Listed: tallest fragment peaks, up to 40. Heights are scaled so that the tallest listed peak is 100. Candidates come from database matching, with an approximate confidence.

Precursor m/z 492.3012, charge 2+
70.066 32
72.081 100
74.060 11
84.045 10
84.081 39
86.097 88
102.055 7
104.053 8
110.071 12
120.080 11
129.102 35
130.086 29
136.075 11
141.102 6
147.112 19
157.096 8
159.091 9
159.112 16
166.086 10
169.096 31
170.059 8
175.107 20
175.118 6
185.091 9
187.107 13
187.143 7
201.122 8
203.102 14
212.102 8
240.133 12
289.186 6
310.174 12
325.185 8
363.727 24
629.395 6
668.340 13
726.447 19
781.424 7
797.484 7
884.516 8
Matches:
- VSAPNLLAAK, 90%
PTMs: none
Molecular formula: C44H78N12O13
Calculated mass: 982.5811 Da
Precursor error: +6.8 ppm
Cleavages seen: 6 of 9
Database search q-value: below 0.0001
From protein: Ribosome quality control complex subunit NEMF (NEMF, A0A671V5B2)
Protein positions: 1062-1071
Organism: Sparus aurata
Assignments:
y1: 147.112
y3: 289.186
y6: 629.395
y7: 726.447
y7^2: 363.727
y8: 797.484
y9: 884.516
b2: 187.107
y1-18: 129.102
y1-17: 130.086
y2-17: 201.122
b2-18: 169.096
b3-18: 240.133
a2: 159.112
int PN: 212.102
int PNL: 325.185
imm P: 70.066
imm V: 72.081
imm K-17: 84.081
imm L/I: 86.097

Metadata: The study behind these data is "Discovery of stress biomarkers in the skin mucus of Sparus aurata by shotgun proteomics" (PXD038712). organism=Sparus aurata. Proteins were cut into peptides with trypsin. The instrument in this experiment was Q Exactive.